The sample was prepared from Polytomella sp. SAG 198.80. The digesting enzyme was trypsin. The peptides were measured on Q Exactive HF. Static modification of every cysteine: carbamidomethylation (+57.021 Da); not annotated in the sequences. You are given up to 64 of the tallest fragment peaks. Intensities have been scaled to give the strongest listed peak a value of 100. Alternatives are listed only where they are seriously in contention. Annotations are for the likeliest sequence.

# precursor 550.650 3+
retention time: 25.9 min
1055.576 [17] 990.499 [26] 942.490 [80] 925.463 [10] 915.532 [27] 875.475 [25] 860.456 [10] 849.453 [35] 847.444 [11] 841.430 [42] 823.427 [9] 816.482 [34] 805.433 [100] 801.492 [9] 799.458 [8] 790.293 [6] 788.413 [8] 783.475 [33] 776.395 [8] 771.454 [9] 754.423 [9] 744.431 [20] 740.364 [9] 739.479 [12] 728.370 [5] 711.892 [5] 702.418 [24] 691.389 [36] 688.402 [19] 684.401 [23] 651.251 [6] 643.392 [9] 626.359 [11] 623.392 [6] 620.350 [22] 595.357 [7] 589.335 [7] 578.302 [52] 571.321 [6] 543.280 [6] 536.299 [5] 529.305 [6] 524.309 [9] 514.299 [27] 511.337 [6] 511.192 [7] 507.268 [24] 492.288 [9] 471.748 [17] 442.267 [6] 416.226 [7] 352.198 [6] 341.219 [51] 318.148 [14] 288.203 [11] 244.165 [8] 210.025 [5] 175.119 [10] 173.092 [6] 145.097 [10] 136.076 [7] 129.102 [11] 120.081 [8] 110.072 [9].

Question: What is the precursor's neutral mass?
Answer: The calculation (m/z − 1.00728) × 3 returns 1648.928 Da.

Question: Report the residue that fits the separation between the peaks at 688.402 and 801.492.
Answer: The interval measures 113.090 and matches leucine or isoleucine (L/I), residue mass 113.084.

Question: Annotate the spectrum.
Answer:
110.072: H immonium
120.081: F immonium
129.102: y1-H2O
244.165: y2
341.219: y3
352.198: b7-H2O(2+)
416.226: b8-H2O(2+)
442.267: y4
492.288: b5
571.321: y5-H2O
589.335: y5
620.350: b6
688.402: y6
783.475: y7-H2O
801.492: y7
849.453: b8

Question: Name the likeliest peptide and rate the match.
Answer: LLHGAQTQLVFTPPK
Posterior probability: 0.99

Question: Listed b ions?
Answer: b5, b6 and b8.

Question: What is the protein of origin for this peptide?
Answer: Uncharacterized protein (PPAR00522_LOCUS6499, A0A7S0URW2, Polytomella parva), residues 151 to 165.